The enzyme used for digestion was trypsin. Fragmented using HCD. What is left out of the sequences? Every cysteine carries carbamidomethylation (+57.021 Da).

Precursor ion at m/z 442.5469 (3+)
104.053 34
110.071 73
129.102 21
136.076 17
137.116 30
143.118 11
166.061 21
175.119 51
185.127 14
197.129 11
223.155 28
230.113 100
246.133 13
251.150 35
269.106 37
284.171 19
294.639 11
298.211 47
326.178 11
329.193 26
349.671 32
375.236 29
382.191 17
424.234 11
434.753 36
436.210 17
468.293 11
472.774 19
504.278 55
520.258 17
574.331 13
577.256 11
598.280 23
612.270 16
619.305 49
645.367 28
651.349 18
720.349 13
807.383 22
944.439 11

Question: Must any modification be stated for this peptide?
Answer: Yes, it has deamidation on N7.

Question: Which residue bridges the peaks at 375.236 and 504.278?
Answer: The match is glutamate (E): gap 129.042, residue mass 129.043.

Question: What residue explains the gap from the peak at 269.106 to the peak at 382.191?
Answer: The interval measures 113.085 and matches leucine or isoleucine (L/I), residue mass 113.084.

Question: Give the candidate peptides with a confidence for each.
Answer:
  MHIHSTN(deam)EVTR [99%]

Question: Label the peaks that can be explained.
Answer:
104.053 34 imm(M)
110.071 73 imm(H)
129.102 21 ?
136.076 17 ?
137.116 30 ?
143.118 11 ?
166.061 21 ?
175.119 51 y1
185.127 14 ?
197.129 11 ?
223.155 28 ?
230.113 100 ?
246.133 13 ?
251.150 35 ?
269.106 37 b2
284.171 19 ?
294.639 11 b5-H2O^2
298.211 47 ?
326.178 11 ?
329.193 26 ?
349.671 32 ?
375.236 29 y3
382.191 17 b3
424.234 11 ?
434.753 36 ?
436.210 17 ?
468.293 11 ?
472.774 19 ?
504.278 55 y4
520.258 17 y9-H2O^2
574.331 13 ?
577.256 11 ?
598.280 23 ?
612.270 16 ?
619.305 49 y5
645.367 28 ?
651.349 18 ?
720.349 13 y6
807.383 22 y7
944.439 11 y8

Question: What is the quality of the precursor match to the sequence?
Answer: Expected m/z 442.5471; deviation -0.4 ppm.

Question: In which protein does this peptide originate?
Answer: Putative N-acetylated-alpha-linked acidic dipeptidase (FOLH1B, Q9HBA9), residues 36 to 46; the same sequence is also encoded elsewhere (other genes: 1).